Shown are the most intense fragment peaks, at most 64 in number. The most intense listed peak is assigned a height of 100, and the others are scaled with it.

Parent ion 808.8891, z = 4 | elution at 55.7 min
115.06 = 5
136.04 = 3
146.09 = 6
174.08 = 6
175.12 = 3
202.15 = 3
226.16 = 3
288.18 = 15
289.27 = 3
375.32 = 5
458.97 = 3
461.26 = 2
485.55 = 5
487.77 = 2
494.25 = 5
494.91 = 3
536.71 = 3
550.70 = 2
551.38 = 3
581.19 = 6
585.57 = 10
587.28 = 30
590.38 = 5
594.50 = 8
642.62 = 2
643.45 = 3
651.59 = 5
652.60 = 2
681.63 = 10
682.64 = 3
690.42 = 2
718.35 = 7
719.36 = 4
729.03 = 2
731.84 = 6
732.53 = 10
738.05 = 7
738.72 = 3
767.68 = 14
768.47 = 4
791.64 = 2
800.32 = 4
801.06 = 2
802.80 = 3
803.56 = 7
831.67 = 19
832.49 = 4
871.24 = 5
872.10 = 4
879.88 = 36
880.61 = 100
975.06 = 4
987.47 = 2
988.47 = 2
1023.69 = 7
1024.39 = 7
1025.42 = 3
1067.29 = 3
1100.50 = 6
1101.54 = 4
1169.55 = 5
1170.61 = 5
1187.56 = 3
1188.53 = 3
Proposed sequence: VETHNHPTAISPW(kyn)PGAATGSGGEIRDEGATGR (90%)
Elemental formula: C135H210N44O49
Share of listed intensity explained: 35%
Bonds covered: 12 of 31
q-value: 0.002
Neutral mass: 3231.527 Da
Identified fragments:
115.06 = 5 [?]
136.04 = 3 [?]
146.09 = 6 [?]
174.08 = 6 [?]
175.12 = 3 [?]
202.15 = 3 [?]
226.16 = 3 [?]
288.18 = 15 [?]
289.27 = 3 [?]
375.32 = 5 [?]
458.97 = 3 [?]
461.26 = 2 [y5]
485.55 = 5 [?]
487.77 = 2 [?]
494.25 = 5 [?]
494.91 = 3 [?]
536.71 = 3 [?]
550.70 = 2 [?]
551.38 = 3 [?]
581.19 = 6 [b5]
585.57 = 10 [?]
587.28 = 30 [y19³⁺]
590.38 = 5 [y6]
594.50 = 8 [?]
642.62 = 2 [?]
643.45 = 3 [?]
651.59 = 5 [?]
652.60 = 2 [?]
681.63 = 10 [y14²⁺]
682.64 = 3 [?]
690.42 = 2 [?]
718.35 = 7 [b6]
719.36 = 4 [?]
729.03 = 2 [?]
731.84 = 6 [?]
732.53 = 10 [?]
738.05 = 7 [?]
738.72 = 3 [?]
767.68 = 14 [y16²⁺]
768.47 = 4 [?]
791.64 = 2 [?]
800.32 = 4 [?]
801.06 = 2 [?]
802.80 = 3 [?]
803.56 = 7 [?]
831.67 = 19 [y18²⁺]
832.49 = 4 [?]
871.24 = 5 [?]
872.10 = 4 [?]
879.88 = 36 [y19²⁺]
880.61 = 100 [?]
975.06 = 4 [y20²⁺]
987.47 = 2 [b9]
988.47 = 2 [?]
1023.69 = 7 [y21²⁺]
1024.39 = 7 [?]
1025.42 = 3 [?]
1067.29 = 3 [?]
1100.50 = 6 [b10]
1101.54 = 4 [b10 iso1]
1169.55 = 5 [b11-H2O]
1170.61 = 5 [?]
1187.56 = 3 [b11]
1188.53 = 3 [b11 iso1]

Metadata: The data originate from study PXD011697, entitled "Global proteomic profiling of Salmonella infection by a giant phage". Sample conditions: organism: Salmonella enterica serovar Typhimurium; material: cells; medium: M9CA medium with glucose. Digestion protease: trypsin. Run on Orbitrap Fusion Lumos. The fragment scans are low resolution (about ±0.5 m/z).